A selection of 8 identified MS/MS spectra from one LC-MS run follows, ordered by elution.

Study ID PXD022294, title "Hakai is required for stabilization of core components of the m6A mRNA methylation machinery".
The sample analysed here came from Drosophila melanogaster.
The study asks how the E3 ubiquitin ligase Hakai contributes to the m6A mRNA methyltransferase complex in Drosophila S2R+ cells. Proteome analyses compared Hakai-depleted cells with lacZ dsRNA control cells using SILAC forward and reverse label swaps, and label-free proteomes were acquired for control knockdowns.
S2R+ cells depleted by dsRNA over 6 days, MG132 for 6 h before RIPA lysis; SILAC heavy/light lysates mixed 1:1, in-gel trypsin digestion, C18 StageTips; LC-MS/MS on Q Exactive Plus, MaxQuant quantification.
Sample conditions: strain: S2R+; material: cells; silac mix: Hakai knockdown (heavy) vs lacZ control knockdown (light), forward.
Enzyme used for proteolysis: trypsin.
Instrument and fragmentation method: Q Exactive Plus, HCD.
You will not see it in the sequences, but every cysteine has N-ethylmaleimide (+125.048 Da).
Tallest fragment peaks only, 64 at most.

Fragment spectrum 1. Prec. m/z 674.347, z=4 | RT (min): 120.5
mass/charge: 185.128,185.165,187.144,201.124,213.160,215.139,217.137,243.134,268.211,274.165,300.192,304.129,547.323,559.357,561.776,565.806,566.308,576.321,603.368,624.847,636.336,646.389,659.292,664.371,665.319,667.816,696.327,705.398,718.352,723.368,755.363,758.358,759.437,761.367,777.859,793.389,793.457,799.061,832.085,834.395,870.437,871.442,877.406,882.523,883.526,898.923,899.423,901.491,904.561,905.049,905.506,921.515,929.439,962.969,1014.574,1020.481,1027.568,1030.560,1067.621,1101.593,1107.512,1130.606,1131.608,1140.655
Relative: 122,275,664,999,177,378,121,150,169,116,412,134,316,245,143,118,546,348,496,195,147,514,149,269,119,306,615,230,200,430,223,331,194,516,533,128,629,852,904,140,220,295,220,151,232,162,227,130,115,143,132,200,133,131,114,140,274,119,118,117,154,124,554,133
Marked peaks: y4 (659.292) | y5 +V (758.358) | y6 +L (871.442) | y8^2 +NH (561.776) | y10^2 +PD (667.816) | y11^2 +G (696.327) | y12^2 +Y (777.859) | y13^2 +L (834.395) | y14^2 +E (898.923) | y15^2 +K (962.969) | y16^2 +D (1020.481) | y17^3 +L (718.352) | y18^3 +E (761.367) | y19^3 +I (799.061) | y20^3 +V (832.085) | b2 +SL (201.124) | b3 +V (300.192) | b9 (1027.568) | b10 +L (1140.655) | internal LV-CO (185.165) | internal LV (213.160) | internal IE-CO (215.139) | internal IE (243.134) | y14^2 M+1 (899.423)
Proposed peptide: SLVIELDKELYGPDNHLVEW[+31.9898]HR
Assignment confidence: fairly high, 85%
Modifications: dioxidation on W20; Formula: C121H184N32O38; Bond coverage: 15 of 21; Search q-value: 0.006

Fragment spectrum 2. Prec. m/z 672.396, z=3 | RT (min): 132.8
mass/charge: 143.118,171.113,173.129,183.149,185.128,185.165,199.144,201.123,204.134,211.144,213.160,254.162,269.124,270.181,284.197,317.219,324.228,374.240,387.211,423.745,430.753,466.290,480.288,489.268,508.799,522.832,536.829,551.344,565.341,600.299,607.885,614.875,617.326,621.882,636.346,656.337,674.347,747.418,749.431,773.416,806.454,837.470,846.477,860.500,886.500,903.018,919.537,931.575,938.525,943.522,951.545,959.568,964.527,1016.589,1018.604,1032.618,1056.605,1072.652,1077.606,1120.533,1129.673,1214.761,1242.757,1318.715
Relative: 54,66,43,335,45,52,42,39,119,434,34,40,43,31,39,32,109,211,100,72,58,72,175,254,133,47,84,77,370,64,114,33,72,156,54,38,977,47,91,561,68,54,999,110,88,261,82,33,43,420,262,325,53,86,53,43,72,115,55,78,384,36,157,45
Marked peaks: y2 +GK (204.134) | y3 +I (317.219) | y4 +G (374.240) | y5 +N[+0.9840] (489.268) | y6 +Q (617.326) | y7 +G (674.347) | y8 +V (773.416) | y8^2 (387.211) | y9 +L (886.500) | y10 +G (943.522) | y11 +L (1056.605) | y17^2 (846.477) | y18^2 +I (903.018) | y19^2 +P (951.545) | b2 +LP (211.144) | b3 +I (324.228) | b8 (860.500) | b8^2 (430.753) | b9 +V (959.568) | b9^2 (480.288) | b10 +L (1072.652) | b10^2 (536.829) | b11 +G (1129.673) | b11^2 (565.341) | b12 +L (1242.757) | b12^2 (621.882) | y6-NH3 (600.299) | y17-H2O^2 (837.470) | a2 (183.149) | a9 (931.575) | a12 (1214.761) | internal LG-CO (143.118) | internal LG (171.113) | internal VL-CO (185.165) | internal VL (213.160) | internal PR (254.162) | internal VLG (270.181) | internal LGL (284.197) | internal PRPGEV (636.346)
Proposed peptide: LPIPRPGEVLGLVGQN[+0.9840]GIGK
Assignment confidence: high, 99%
Modifications: deamidation on N16; Formula: C91H155N25O26; Bond coverage: 14 of 19; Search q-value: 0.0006

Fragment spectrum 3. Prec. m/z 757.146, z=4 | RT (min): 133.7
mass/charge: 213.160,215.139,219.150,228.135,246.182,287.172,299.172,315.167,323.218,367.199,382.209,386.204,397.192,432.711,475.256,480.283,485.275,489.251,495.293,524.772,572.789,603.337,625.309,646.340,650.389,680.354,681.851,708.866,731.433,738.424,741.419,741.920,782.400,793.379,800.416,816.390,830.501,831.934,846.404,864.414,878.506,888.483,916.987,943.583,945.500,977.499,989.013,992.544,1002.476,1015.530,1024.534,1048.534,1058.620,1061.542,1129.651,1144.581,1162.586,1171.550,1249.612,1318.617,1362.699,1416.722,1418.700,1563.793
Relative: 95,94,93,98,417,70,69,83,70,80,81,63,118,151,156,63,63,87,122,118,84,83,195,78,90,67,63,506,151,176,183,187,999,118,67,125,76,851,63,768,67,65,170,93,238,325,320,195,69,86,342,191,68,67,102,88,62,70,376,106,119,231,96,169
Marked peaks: y2 +VK (246.182) | y5 +LED (603.337) | y6 +K (731.433) | y7 +V (830.501) | y8 +L (943.583) | y9 +D (1058.620) | y10 +A (1129.651) | y12^2 +DD (680.354) | y13 +G (1416.722) | y13^2 (708.866) | y14 +F (1563.793) | y14^2 (782.400) | y15^2 +V (831.934) | y16^2 +I (888.483) | y17^2 +G (916.987) | y18^2 +G (945.500) | y19^2 +S (989.013) | y20^2 +A (1024.534) | b6 (646.340) | b7 +M[+15.9949] (793.379) | b7^2 (397.192) | b8 +A (864.414) | b8^2 (432.711) | b9 +I (977.499) | b9^2 (489.251) | b10 +A (1048.534) | b10^2 (524.772) | b13 +SGG (1249.612) | b13^2 (625.309) | b14 +I (1362.699) | b14^2 (681.851) | y20-H2O^2 (1015.530) | b3-H2O (299.172) | b8-CH4SO (800.416) | b8-H2O (846.404) | internal IV (213.160) | internal TL (215.139) | internal GGI (228.135) | internal SGGI (315.167)
Proposed peptide: KSTLTDM[+15.9949]AIASGGIVFGDDADLVKLEDVK selected as M+1
Assignment confidence: high, 99%
Modifications: oxidation on M7; Formula: C131H218N32O47S; Bond coverage: 19 of 28; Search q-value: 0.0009

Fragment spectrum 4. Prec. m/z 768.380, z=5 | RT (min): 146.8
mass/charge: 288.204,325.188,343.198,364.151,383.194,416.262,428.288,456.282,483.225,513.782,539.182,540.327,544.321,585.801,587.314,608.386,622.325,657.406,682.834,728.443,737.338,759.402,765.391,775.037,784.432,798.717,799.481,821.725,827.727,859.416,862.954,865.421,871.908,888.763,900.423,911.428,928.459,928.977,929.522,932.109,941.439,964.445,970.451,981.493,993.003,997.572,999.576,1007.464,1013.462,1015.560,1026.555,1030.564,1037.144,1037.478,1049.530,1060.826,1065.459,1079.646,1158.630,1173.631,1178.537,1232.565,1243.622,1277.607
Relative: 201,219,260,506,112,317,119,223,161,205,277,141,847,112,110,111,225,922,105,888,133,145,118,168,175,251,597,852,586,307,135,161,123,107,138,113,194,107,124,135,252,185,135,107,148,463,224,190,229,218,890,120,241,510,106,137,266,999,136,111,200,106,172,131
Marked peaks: y2 +IR (288.204) | y3 +Q (416.262) | y4 +Q (544.321) | y5 +L (657.406) | y6 +A (728.443) | y7 +A (799.481) | y9 +SE (1015.560) | y10 +C (1243.622) | b21^3 (737.338) | b22^3 +L (775.037) | b23^3 +A (798.717) | b24^3 +S (827.727) | b25^3 +L (865.421) | b26^3 +C (941.439) | b27^3 +S (970.451) | b28^3 +E (1013.462) | b29^3 +A (1037.144) | b30^3 +A (1060.826) | b29^3 M+1 (1037.478)
Proposed peptide: LHDDVDLEQIAAESHGHVGADLASLCSEAALQQIR selected as M+1
Assignment confidence: fairly high, 90%
Modifications: only the fixed ones; Formula: C162H258N48O58S; Bond coverage: 13 of 34; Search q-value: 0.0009

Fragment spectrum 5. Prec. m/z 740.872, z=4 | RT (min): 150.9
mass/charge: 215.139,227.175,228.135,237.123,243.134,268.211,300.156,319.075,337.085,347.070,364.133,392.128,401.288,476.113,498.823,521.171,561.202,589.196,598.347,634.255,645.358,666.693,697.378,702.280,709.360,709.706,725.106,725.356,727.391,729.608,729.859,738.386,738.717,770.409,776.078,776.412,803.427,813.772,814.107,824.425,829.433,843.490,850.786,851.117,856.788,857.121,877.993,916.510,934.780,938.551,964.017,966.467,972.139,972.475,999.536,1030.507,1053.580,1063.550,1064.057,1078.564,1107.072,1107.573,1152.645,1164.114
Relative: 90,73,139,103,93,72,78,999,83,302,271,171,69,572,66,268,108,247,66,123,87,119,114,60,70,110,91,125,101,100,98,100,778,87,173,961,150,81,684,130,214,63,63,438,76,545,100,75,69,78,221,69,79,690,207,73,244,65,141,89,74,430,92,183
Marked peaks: y2 +LK[+8.0142] (268.211) | y7 (938.551) | y8 +D (1053.580) | y9 +V (1152.645) | y10^2 +H (645.358) | y14^2 (877.993) | y16^2 +GD (964.017) | y17^2 +A (999.536) | y17^3 (666.693) | y18^2 +E (1064.057) | y18^3 (709.706) | y19^2 +S (1107.573) | y19^3 (738.717) | y20^2 +L (1164.114) | y20^3 (776.412) | y21^3 +I (814.107) | y22^3 +E (857.121) | b2 +CY (392.128) | b3 +E (521.171) | b4 +I (634.255) | a2 (364.133) | internal EI-CO (215.139) | internal IL (227.175) | internal EI (243.134)
Proposed peptide: CYEILSEAGDK[+8.0142]ISEHVDEYK[+8.0142]EILK[+8.0142]
Assignment confidence: high, 99%
Modifications: a heavy SILAC label on K11, a heavy SILAC label on K20 and a heavy SILAC label on K24; Formula: C112[13C]18H202N24[15N]6O45S; Bond coverage: 13 of 23; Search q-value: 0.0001

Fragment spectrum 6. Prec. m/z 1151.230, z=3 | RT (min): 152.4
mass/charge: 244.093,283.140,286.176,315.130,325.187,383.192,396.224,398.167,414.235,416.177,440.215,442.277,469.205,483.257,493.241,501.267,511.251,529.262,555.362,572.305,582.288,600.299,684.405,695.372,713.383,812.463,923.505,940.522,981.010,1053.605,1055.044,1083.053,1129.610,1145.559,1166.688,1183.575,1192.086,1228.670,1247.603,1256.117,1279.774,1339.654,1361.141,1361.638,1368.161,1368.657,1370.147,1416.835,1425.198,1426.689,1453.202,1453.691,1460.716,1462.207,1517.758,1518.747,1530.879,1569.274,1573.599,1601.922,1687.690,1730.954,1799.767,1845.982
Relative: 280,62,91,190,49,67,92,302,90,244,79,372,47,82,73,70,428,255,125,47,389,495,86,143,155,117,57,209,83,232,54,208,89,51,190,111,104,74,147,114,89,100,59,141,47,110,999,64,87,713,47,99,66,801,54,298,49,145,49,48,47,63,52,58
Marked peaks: y4 (442.277) | y5 +L (555.362) | y6 +E (684.405) | y7 +Q (812.463) | y8 +Q (940.522) | y9 +L (1053.605) | y10 +L (1166.688) | y11 +L (1279.774) | y12 +H (1416.835) | y13 +N (1530.879) | y14 +A (1601.922) | y15 +E (1730.954) | y16 +D (1845.982) | y17^2 +D (981.010) | y19^2 +GF (1083.053) | y20^2 +W[+31.9898] (1192.086) | y21^2 +Q (1256.117) | y22^2 +C (1370.147) | y23^2 +I (1426.689) | y24^2 +A (1462.207) | y25^2 +L (1518.747) | y26^2 +T (1569.274) | b3 +DAG (244.093) | b4 +A (315.130) | b5 +T (416.177) | b6 +L (529.262) | b7 +A (600.299) | b8 +I (713.383) | y20-NH3^2 (1183.575) | y21-NH3^2 (1247.603) | y22-H2O^2 (1361.141) | y22-NH3^2 (1361.638) | y24-H2O^2 (1453.202) | y24-NH3^2 (1453.691) | b5-H2O (398.167) | b6-H2O (511.251) | b7-H2O (582.288) | b8-H2O (695.372) | a6 (501.267) | a7 (572.305) | p-NH3^3 (1145.559) | internal ATL (286.176)
Proposed peptide: DAGATLAICQW[+31.9898]GFDDEANHLLLQQELPAVR
Assignment confidence: fairly high, 90%
Modifications: dioxidation on W11; Formula: C151H231N41O50S; Bond coverage: 23 of 29; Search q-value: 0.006

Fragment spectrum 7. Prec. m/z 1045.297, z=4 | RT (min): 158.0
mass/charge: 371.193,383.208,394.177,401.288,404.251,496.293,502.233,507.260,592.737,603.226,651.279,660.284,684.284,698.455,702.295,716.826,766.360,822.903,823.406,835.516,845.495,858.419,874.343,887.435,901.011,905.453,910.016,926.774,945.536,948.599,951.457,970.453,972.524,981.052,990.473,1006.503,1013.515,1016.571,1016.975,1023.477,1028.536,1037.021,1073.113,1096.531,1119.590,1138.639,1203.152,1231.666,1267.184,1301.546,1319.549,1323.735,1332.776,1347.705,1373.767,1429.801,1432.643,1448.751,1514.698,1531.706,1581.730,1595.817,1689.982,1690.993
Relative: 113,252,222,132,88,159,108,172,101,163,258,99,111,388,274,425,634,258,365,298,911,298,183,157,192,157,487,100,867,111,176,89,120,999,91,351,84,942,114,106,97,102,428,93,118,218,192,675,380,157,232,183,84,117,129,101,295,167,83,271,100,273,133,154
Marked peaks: y3 +IIR (401.288) | y6 +PTV (698.455) | y7 +H (835.516) | y8 +I (948.599) | y11 +QQQ (1332.776) | y14 +PFL (1689.982) | y14^2 (845.495) | y15^2 +E (910.016) | y16^2 +A (945.536) | y17^2 +A (981.052) | y18^2 +A (1016.571) | y19^2 +L (1073.113) | y20^2 +M (1138.639) | y21^2 +E (1203.152) | y22^2 +G (1231.666) | y23^2 +A (1267.184) | y24^2 +L (1323.735) | y26^2 +IV (1429.801) | b5 (603.226) | b6 +V (702.295) | b8 +GD (874.343) | b13 (1319.549) | b14 +I (1432.643) | b15 +V (1531.706) | y15-H2O^2 (901.011) | b6-H2O (684.284) | b13-H2O (1301.546) | b15-NH3 (1514.698) | internal LAGE (371.193) | y14 M+1 (1690.993)
Proposed peptide: TQDEEVGDGTTSVIVLAGEMLAAAEPFLQQQIHPTVIIR selected as M+1
Assignment confidence: high, 99%
Modifications: none; Formula: C183H298N48O61S; Bond coverage: 21 of 38; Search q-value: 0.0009

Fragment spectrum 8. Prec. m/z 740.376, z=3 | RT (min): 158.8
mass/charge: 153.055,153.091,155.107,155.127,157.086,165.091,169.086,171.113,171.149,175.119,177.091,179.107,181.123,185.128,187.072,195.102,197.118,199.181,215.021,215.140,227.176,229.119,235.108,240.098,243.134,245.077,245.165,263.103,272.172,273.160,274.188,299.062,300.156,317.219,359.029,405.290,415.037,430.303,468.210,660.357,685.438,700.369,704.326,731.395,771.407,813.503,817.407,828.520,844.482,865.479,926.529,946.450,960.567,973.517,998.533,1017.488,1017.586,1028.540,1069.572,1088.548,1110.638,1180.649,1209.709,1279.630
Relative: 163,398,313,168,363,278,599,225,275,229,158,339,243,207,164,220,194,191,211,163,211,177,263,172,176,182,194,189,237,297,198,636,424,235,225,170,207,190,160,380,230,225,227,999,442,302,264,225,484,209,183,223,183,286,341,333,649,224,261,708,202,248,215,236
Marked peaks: y3 +GLK (317.219) | y4 +L (430.303) | y6 +DD (660.357) | y7 +A (731.395) | y8 +I (844.482) | y9 +E (973.517) | y10 +D (1088.548) | b6 (704.326) | b7 +L (817.407) | b8 +E (946.450) | b9 +A (1017.488) | b2-H2O (240.098) | b4-H2O (468.210) | internal AID (300.156)
Proposed peptide: EQLDFALEAIDEIADDLGLK selected as M+1
Assignment confidence: high, 99%
Modifications: none; Formula: C98H156N22O36; Bond coverage: 11 of 19; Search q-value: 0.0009